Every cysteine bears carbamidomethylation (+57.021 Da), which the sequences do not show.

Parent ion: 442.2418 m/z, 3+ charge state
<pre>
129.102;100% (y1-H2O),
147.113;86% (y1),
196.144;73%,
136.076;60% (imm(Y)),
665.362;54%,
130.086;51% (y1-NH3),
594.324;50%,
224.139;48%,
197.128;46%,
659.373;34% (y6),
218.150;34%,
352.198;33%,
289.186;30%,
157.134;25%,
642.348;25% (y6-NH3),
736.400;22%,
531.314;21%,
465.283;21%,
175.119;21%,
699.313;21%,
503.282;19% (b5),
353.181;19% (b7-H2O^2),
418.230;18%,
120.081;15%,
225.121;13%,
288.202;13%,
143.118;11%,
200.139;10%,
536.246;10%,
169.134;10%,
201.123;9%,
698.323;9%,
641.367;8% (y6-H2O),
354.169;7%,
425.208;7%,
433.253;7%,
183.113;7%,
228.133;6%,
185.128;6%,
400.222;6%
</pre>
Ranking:
1) KISSSYGVLNEK (probable, 90%)
Modifications: none
Formula: C58H97N15O20
Calculated mass: 1323.7034 Da
Cleavages seen: 3 of 11
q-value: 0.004
Precursor neutral mass: 1323.704 Da
Order not fixed by the main ion series: K1-S5, G7-E11

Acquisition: The peptides result from digestion with trypsin. Tandem mass spectra were obtained on Orbitrap Exploris 480 by means of HCD fragmentation.